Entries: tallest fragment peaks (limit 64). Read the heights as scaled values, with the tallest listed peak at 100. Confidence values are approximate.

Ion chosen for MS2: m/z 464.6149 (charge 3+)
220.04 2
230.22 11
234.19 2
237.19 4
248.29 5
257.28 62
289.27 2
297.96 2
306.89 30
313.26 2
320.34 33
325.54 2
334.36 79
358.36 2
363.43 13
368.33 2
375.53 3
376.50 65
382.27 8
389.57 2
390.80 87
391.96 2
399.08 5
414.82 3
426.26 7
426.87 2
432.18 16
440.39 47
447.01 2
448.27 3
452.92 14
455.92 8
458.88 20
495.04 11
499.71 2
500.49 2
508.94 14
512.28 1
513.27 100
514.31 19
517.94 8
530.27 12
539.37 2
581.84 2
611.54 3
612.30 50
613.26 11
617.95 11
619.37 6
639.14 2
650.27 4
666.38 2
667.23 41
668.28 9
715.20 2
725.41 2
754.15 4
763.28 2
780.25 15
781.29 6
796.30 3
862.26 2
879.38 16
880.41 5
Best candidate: [TMT6plex]-WNHLVHK[TMT6plex] (prob. 99%)
PTMs: a TMT 6/10/11-plex tag on the N-terminus and a TMT 6/10/11-plex tag on K7
Elemental formula: C60[13C]8H104N16[15N]2O13
Calculated monoisotopic mass: 1390.8239 Da
Precursor mass error: -0.8 ppm
Intensity explained: 72%
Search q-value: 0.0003
Protein: Acyl-CoA 6-desaturase (FADS2, O95864)
Position in protein: 193-199
Taxon: Homo sapiens
Observed mass: 1390.823 Da
Fragment annotation: {"y2": 513.27, "b4++": 390.80, "b3++": 334.36, "y2++": 257.28, "y3": 612.30, "b5++": 440.39, "b3": 667.23, "y3++": 306.89, "parent-H2O+++": 458.88, "y2 M+1": 514.31, "b5": 879.38, "y5++": 432.18, "b4": 780.25, "b6++": 508.94, "y4++": 363.43, "b2": 530.27, "y3 M+1": 613.26, "b3 M+1": 668.28, "b4 M+1": 781.29, "b5 M+1": 880.41, "b3-NH3": 650.27, "y4": 725.41}

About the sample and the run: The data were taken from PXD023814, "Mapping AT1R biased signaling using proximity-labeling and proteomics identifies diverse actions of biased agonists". Biological source: Homo sapiens. Doxycycline-induced AT1R-APEX cells, biotin-phenol/H2O2 labeling, TCA precipitation, streptavidin enrichment, LysC/trypsin on-bead digestion, SL-TMT labeling and pooling, Sep-Pak C18; Orbitrap Fusion / Fusion Lumos LC-MS/MS. Proteolysis: trypsin. Fragmentation by CID. MS2 resolution: low (0.5 m/z tolerance).